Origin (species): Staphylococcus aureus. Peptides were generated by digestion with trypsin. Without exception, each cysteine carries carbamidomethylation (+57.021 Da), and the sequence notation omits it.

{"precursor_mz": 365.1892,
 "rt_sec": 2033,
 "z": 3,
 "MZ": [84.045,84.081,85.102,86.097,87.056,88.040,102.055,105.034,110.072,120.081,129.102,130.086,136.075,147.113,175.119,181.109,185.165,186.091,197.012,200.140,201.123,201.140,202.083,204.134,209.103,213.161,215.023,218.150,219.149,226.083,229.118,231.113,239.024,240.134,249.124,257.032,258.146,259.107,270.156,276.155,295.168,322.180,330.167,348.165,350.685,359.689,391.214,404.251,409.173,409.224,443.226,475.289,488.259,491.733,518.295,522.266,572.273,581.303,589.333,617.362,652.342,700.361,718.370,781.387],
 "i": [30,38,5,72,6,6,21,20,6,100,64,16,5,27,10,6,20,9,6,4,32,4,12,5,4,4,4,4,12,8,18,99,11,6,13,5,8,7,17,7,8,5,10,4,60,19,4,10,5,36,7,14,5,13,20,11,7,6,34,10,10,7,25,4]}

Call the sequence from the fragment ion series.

The precursor at m/z 365.1892, charge 3+, has a neutral mass of 1092.546 Da.

y ladder from the C-terminus, baseline water + proton = 19.018:
y1 147.113: +128.095 = K
y2 276.155: +129.042 = E
y3 404.251: +128.096 = K
y4 475.289: +71.038 = A
y5 589.333: +114.044 = N
y6 718.370: +129.037 = E
The gap from the last y ion to the whole peptide (MH+) is 375.18, which corresponds to a stretch that the mass alone does not identify

These steps get as far as [gap 375.18]ENAKEK, leaving the gaps open.

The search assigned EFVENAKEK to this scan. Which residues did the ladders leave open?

- EFV: calculated 375.179, observed 375.18
Whole peptide: calculated 1092.545 Da, measured 1092.546.

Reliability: 0.99
Fragment annotation: immonium E-H2O 84.045, immonium K-NH3 84.081, immonium N 87.056, a1+ 102.055, immonium F 120.081, y1-H2O+ 129.102, y1-NH3+ 130.086, y1+ 147.113, a2+ 249.124, y2-H2O+ 258.146, b2-H2O+ 259.107, y2+ 276.155, y5++ 295.168, y6-H2O++ 350.685, y6++ 359.689, y3+ 404.251, y7++ 409.224, int. ENAK 443.226, y4+ 475.289, y5+ 589.333, y6-H2O+ 700.361, y6+ 718.370